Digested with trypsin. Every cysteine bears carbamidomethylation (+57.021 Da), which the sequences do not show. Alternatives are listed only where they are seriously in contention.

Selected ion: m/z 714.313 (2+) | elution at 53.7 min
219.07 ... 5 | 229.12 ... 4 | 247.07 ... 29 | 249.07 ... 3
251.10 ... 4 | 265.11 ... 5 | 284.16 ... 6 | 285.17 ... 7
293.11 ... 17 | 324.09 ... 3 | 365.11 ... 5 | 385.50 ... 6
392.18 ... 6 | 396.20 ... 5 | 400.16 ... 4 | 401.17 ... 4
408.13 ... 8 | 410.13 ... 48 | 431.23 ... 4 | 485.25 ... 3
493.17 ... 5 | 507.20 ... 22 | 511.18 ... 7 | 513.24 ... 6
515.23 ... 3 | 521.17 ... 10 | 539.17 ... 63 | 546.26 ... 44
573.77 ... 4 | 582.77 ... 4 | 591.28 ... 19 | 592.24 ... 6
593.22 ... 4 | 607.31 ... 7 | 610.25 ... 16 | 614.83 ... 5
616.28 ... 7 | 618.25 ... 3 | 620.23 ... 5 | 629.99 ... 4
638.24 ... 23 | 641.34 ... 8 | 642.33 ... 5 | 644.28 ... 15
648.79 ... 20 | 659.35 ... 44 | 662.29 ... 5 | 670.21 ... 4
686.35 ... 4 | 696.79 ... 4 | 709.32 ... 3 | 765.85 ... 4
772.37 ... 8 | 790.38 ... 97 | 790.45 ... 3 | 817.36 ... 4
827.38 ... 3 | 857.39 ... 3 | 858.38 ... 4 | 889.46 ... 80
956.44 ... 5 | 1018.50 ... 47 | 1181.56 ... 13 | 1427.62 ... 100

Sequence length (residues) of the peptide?
Residue count: 11.

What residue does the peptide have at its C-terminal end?
That is lysine (K).

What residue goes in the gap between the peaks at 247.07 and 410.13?
The spacing comes out at 163.06. That corresponds to tyrosine (Y), residue mass 163.06.

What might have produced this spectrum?
* MDYEVMLDFHK	almost certain, 99%

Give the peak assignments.
229.12 -> internal EV, 247.07 -> b2, 392.18 -> internal YEV, 400.16 -> internal DFH, 410.13 -> b3, 431.23 -> y3, 507.20 -> internal DYEV, 511.18 -> a4, 521.17 -> b4-H2O, 539.17 -> b4, 546.26 -> y4, 582.77 -> y9-NH3 2+, 591.28 -> y9 2+, 610.25 -> a5, 620.23 -> b5-H2O, 638.24 -> b5, 641.34 -> y5-H2O, 642.33 -> y5-NH3, 648.79 -> y10 2+, 659.35 -> y5, 772.37 -> y6-H2O, 790.38 -> y6, 889.46 -> y7, 1018.50 -> y8, 1181.56 -> y9, 1427.62 -> prec

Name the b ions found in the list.
b2, b3, b4 and b5.